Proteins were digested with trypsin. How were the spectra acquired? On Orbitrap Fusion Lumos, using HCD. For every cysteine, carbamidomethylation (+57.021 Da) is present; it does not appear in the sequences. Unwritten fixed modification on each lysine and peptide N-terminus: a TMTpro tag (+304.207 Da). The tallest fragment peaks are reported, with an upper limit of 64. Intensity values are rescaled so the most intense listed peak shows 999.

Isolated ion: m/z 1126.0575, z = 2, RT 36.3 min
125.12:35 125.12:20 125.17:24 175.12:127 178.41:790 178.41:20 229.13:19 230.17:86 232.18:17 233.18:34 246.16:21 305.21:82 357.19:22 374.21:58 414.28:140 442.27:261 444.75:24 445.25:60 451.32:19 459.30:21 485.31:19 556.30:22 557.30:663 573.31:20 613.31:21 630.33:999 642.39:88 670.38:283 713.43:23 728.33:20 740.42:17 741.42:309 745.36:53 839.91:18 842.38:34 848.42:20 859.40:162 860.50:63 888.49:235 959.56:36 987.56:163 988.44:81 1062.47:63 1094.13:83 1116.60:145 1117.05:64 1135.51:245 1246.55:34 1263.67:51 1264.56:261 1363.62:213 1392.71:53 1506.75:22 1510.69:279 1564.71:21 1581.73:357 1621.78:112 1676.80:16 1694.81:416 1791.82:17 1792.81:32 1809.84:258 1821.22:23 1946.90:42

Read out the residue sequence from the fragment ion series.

The precursor has m/z 1126.0575 and charge 2+, which gives a neutral mass of 2250.100 Da.

y ladder from the C-terminus, baseline water + proton = 19.018:
y1 175.12: +156.10 = R
y2 246.16: +71.04 = A
y? 374.21: +128.05 = possibly Q, or A + G
y? 445.25: +71.04 = A
y? 573.31: +128.06 = Q
y? 630.33: +57.02 = G
y? 745.36: +115.03 = D
y? 859.40: +114.04 = N
y? 988.44: +129.04 = E
y? 1135.51: +147.07 = F
y? 1264.56: +129.05 = E
y? 1363.62: +99.06 = V
y? 1510.69: +147.07 = F
y? 1581.73: +71.04 = A
y? 1694.81: +113.08 = L/I
y? 1809.84: +115.03 = D
MH+ - last y ion: 441.27 = H with the terminal +304.21

Stepping through the b ions from the N-terminus, beginning from a proton (1.007):
b1 442.27: +441.26 = H with the terminal +304.21
b2 557.30: +115.03 = D
b3 670.38: +113.08 = L/I
b4 741.42: +71.04 = A
b5 888.49: +147.07 = F
b6 987.56: +99.07 = V
b7 1116.60: +129.04 = E
b8 1263.67: +147.07 = F
b9 1392.71: +129.04 = E
b10 1506.75: +114.04 = N
b11 1621.78: +115.03 = D

What the steps support is HDLAFVEFENDGQA[gap 128.05]AR; they leave the rest open. I and L are not distinguished.

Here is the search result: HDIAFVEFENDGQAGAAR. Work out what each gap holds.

Gap 128.05 -> GA (128.059)
Its calculated mass is 2250.099 Da, and the precursor gives 2250.100.

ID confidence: 0.99
Interpreted peaks: 630.33 [y7] | 557.30 [b2] | 1694.81 [y16] | 1581.73 [y15] | 741.42 [b4] | 670.38 [b3] | 1510.69 [y14] | 1264.56 [y12] | 442.27 [b1] | 1809.84 [y17] | 1135.51 [y11] | 888.49 [b5] | 1363.62 [y13] | 987.56 [b6] | 859.40 [y9] | 1116.60 [b7] | 414.28 [a1] | 175.12 [y1] | 1621.78 [b11] | 642.39 [a3] | 305.21 [tag ion] | 988.44 [y10] | 1117.05 [prec-H2O 2+] | 860.50 [a5] | 445.25 [y5] | 374.21 [y4] | 745.36 [y8] | 1392.71 [b9] | 1263.67 [b8] | 959.56 [a6] | 1246.55 [y12-H2O] | 842.38 [y9-NH3] | 1792.81 [y17-NH3] | 713.43 [a4] | 1506.75 [b10] | 357.19 [y4-NH3] | 613.31 [y7-NH3] | 1564.71 [y15-NH3] | 246.16 [y2] | 573.31 [y6] | 728.33 [y8-NH3] | 229.13 [y2-NH3] | 839.91 [b12 2+] | 1791.82 [y17-H2O] | 1676.80 [y16-H2O]